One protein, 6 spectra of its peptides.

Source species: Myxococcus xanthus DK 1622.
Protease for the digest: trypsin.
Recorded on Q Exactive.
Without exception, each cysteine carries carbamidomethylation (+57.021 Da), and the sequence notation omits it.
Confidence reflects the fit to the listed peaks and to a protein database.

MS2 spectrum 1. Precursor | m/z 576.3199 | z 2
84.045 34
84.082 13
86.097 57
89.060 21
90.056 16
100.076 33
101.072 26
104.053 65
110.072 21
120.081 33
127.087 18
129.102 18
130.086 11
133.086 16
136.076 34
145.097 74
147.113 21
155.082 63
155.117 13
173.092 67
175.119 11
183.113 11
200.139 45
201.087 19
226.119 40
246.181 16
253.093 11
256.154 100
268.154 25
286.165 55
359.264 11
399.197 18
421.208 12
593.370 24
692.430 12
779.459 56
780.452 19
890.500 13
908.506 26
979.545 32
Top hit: ATAESVYALVK
How sure: 99%
Close rivals: -
Assigned peaks:
| m/z | ion |
|---|---|
| 84.045 | Imm-E-H2O |
| 84.082 | Imm-K-NH3 |
| 86.097 | Imm-L/I |
| 129.102 | y1-H2O |
| 130.086 | y1-NH3 |
| 136.076 | Imm-Y |
| 145.097 | a2 |
| 147.113 | y1 |
| 155.082 | b2-H2O |
| 173.092 | b2 |
| 201.087 | AE internal |
| 226.119 | b3-H2O |
| 246.181 | y2 |
| 359.264 | y3 |
| 421.208 | SVYA internal |
| 593.370 | y5 |
| 692.430 | y6 |
| 779.459 | y7 |
| 890.500 | y8-H2O |
| 908.506 | y8 |
| 979.545 | y9 |

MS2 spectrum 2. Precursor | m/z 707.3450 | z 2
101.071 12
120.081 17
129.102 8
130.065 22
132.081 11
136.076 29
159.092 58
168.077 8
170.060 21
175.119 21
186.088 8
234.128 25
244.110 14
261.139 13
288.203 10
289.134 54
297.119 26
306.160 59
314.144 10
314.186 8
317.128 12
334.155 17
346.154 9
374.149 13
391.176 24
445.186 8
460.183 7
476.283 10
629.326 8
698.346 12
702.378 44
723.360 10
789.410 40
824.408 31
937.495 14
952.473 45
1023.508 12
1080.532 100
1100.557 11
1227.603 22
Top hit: WFGAYSPESTIR
How sure: 99%
Close rivals: -
Assigned peaks:
| m/z | ion |
|---|---|
| 120.081 | Imm-F |
| 136.076 | Imm-Y |
| 159.092 | Imm-W |
| 175.119 | y1 |
| 288.203 | y2 |
| 306.160 | a2 |
| 334.155 | b2 |
| 391.176 | b3 |
| 476.283 | y4 |
| 702.378 | y6 |
| 789.410 | y7 |
| 952.473 | y8 |
| 1023.508 | y9 |
| 1080.532 | y10 |
| 1227.603 | y11 |

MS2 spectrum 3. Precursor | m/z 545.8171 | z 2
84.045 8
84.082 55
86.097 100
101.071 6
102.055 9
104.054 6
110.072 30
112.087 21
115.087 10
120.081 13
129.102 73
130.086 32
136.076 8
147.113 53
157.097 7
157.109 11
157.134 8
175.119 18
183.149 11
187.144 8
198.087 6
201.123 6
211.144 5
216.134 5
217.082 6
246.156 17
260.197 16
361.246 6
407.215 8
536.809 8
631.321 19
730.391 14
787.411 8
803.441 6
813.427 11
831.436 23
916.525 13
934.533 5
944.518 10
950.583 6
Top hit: RPTFEVTLK
How sure: 99%
Close rivals: -
Assigned peaks:
| m/z | ion |
|---|---|
| 84.045 | Imm-E-H2O |
| 84.082 | Imm-K-NH3 |
| 86.097 | Imm-L/I |
| 102.055 | Imm-E |
| 112.087 | Imm-R-NH3 |
| 120.081 | Imm-F |
| 129.102 | y1-H2O |
| 130.086 | y1-NH3 |
| 147.113 | y1 |
| 201.123 | VT internal |
| 260.197 | y2 |
| 361.246 | y3 |
| 407.215 | b7-H2O++ |
| 536.809 | precursor-H2O++ |
| 631.321 | b5 |
| 730.391 | b6 |
| 803.441 | a7 |
| 813.427 | b7-H2O |
| 831.436 | b7 |
| 916.525 | a8 |
| 934.533 | y8 |
| 944.518 | b8 |

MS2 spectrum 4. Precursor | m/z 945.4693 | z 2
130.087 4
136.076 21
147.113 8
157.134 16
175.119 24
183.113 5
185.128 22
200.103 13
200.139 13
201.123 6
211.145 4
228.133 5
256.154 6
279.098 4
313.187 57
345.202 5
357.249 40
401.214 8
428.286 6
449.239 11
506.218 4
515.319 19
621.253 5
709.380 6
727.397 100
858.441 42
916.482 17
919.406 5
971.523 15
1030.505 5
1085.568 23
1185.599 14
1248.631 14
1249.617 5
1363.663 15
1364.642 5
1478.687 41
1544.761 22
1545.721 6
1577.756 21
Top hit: LAQVDDYNLMPDSAPLK
How sure: 99%
Close rivals: -
Assigned peaks:
| m/z | ion |
|---|---|
| 130.087 | y1-NH3 |
| 136.076 | Imm-Y |
| 147.113 | y1 |
| 157.134 | a2 |
| 185.128 | b2 |
| 200.103 | AQ internal |
| 200.139 | QV-CO internal |
| 211.145 | PL internal |
| 228.133 | QV internal |
| 279.098 | DY internal |
| 313.187 | b3 |
| 357.249 | y3 |
| 428.286 | y4 |
| 515.319 | y5 |
| 709.380 | y7-H2O |
| 727.397 | y7 |
| 858.441 | y8 |
| 919.406 | b8 |
| 971.523 | y9 |
| 1085.568 | y10 |
| 1248.631 | y11 |
| 1363.663 | y12 |
| 1478.687 | y13 |
| 1577.756 | y14 |

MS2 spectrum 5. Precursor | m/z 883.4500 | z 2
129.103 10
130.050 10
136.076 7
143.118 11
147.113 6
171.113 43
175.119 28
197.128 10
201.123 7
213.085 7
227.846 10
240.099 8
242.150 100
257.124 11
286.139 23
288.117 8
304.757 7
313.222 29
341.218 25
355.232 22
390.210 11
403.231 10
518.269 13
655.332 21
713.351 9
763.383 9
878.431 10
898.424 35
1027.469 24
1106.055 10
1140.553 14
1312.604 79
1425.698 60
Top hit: VAAVLGDLEGWHQSAGR
How sure: 99%
Close rivals: -
Assigned peaks:
| m/z | ion |
|---|---|
| 143.118 | a2 |
| 171.113 | b2 |
| 175.119 | y1 |
| 242.150 | b3 |
| 286.139 | LGD internal |
| 313.222 | a4 |
| 341.218 | b4 |
| 355.232 | AAVL internal |
| 390.210 | y4 |
| 518.269 | y5 |
| 655.332 | y6 |
| 713.351 | y13++ |
| 898.424 | y8 |
| 1027.469 | y9 |
| 1140.553 | y10 |
| 1312.604 | y12 |
| 1425.698 | y13 |

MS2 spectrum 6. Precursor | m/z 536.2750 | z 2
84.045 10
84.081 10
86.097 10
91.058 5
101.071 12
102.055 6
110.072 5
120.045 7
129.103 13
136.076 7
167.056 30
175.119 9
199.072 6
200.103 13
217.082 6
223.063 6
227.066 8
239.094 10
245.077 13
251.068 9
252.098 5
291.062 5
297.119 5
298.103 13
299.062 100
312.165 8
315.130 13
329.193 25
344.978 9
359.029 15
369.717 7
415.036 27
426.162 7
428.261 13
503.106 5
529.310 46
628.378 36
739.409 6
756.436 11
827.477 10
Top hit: EDAQVTVGPR
How sure: 99%
Close rivals: -
Assigned peaks:
| m/z | ion |
|---|---|
| 84.045 | Imm-E-H2O |
| 101.071 | Imm-Q |
| 102.055 | a1 |
| 175.119 | y1 |
| 217.082 | a2 |
| 227.066 | b2-H2O |
| 245.077 | b2 |
| 298.103 | b3-H2O |
| 312.165 | y3-NH3 |
| 315.130 | DAQ internal |
| 329.193 | y3 |
| 369.717 | y7-H2O++ |
| 426.162 | b4-H2O |
| 428.261 | y4 |
| 529.310 | y5 |
| 628.378 | y6 |
| 739.409 | y7-NH3 |
| 756.436 | y7 |
| 827.477 | y8 |

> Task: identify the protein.
Alpha-2-macroglobulin (MXAN_2974, Q1D840).